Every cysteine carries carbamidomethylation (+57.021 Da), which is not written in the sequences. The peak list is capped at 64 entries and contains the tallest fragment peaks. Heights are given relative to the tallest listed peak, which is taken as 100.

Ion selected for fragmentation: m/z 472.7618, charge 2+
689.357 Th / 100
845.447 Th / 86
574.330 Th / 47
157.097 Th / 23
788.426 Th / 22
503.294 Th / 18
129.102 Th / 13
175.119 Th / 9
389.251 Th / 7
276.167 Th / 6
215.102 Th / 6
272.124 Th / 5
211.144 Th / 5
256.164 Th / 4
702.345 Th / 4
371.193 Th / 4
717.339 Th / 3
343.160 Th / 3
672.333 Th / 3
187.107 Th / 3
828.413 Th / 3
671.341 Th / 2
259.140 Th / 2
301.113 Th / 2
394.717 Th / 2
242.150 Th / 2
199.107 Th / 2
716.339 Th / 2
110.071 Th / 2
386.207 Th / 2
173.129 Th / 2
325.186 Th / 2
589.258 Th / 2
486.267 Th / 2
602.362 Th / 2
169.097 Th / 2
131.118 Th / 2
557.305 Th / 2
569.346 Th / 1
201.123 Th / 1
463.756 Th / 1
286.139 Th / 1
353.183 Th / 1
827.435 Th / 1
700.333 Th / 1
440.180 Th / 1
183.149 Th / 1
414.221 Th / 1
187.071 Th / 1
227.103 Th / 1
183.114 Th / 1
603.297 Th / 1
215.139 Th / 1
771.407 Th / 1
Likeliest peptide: VGVDANITR [0.99]
PTMs: none
Molecular formula: C39H69N13O14
Matched intensity: 90%
Order not fixed by the main ion series: none
Fragment assignments:
689.357 Th / 100 [y6+]
845.447 Th / 86 [y8+]
574.330 Th / 47 [y5+]
157.097 Th / 23 [b2+]
788.426 Th / 22 [y7+]
503.294 Th / 18 [y4+]
129.102 Th / 13 [a2+]
175.119 Th / 9 [y1+]
389.251 Th / 7 [y3+]
276.167 Th / 6 [y2+]
215.102 Th / 6 [internal VD]
272.124 Th / 5 [internal GVD]
211.144 Th / 5 [?]
256.164 Th / 4 [b3+]
702.345 Th / 4 [?]
371.193 Th / 4 [b4+]
717.339 Th / 3 [?]
343.160 Th / 3 [internal GVDA]
672.333 Th / 3 [y6-NH3+]
187.107 Th / 3 [internal VD-CO]
828.413 Th / 3 [y8-NH3+]
671.341 Th / 2 [y6-H2O+]
259.140 Th / 2 [y2-NH3+]
301.113 Th / 2 [internal DAN]
394.717 Th / 2 [y7++]
242.150 Th / 2 [?]
199.107 Th / 2 [?]
716.339 Th / 2 [?]
110.071 Th / 2 [?]
386.207 Th / 2 [y7-NH3++]
173.129 Th / 2 [?]
325.186 Th / 2 [?]
589.258 Th / 2 [?]
486.267 Th / 2 [y4-NH3+]
602.362 Th / 2 [?]
169.097 Th / 2 [?]
131.118 Th / 2 [?]
557.305 Th / 2 [y5-NH3+]
569.346 Th / 1 [?]
201.123 Th / 1 [?]
463.756 Th / 1 [parent-H2O++]
286.139 Th / 1 [internal VDA]
353.183 Th / 1 [b4-H2O+]
827.435 Th / 1 [y8-H2O+]
700.333 Th / 1 [?]
440.180 Th / 1 [?]
183.149 Th / 1 [?]
414.221 Th / 1 [y8-H2O++]
187.071 Th / 1 [internal DA]
227.103 Th / 1 [?]
183.114 Th / 1 [?]
603.297 Th / 1 [?]
215.139 Th / 1 [internal IT]
771.407 Th / 1 [y7-NH3+]

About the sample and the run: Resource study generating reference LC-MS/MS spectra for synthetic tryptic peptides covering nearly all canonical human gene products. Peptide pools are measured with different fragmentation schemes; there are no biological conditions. Recorded for this sample: run type: standard. Ions fragmented via HCD. These are synthetic peptides, not a digest.